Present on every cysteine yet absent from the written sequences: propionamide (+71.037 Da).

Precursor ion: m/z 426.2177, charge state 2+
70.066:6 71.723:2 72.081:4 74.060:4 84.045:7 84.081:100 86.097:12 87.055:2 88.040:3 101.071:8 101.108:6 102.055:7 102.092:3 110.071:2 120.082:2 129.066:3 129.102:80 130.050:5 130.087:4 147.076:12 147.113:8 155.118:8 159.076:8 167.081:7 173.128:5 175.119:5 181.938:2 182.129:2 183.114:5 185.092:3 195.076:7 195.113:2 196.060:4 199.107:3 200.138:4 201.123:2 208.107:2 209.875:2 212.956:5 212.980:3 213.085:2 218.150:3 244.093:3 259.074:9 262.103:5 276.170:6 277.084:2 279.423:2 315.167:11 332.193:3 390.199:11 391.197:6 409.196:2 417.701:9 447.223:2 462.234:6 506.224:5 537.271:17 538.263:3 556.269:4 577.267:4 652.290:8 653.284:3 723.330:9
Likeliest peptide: KAN[Deamidated]FKDQ (confident)
Chemical formula: C37H58N10O13 | Precursor error: +2.8 ppm | Intensity explained: 50% | Bonds covered: 6 of 6 | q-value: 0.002 | Observed mass: 850.421 Da | Order not shown by the fragments: none
Peak annotations: y1 (147.076), y2 (262.103), y3 (390.199), y4 (537.271), y5 (652.290), y6 (723.330), b2 (200.138), b3 (315.167), b4 (462.234), y1-H2O (129.066), y1-NH3 (130.050), y2-H2O (244.093), b2-H2O (182.129), b2-NH3 (183.114), a1 (101.108), parent-NH3²⁺ (417.701), internal N[Deamidated]FK (391.197), internal N[Deamidated]FKD (506.224), immonium Q-NH3 (84.045), immonium K-NH3 (84.081), immonium D (88.040), immonium Q (101.071), immonium F (120.082)

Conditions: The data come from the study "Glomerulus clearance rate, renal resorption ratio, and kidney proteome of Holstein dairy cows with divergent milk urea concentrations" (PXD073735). This sample is of Bos taurus origin. Digestion of the proteins employed trypsin. Instrument of acquisition: Q Exactive HF.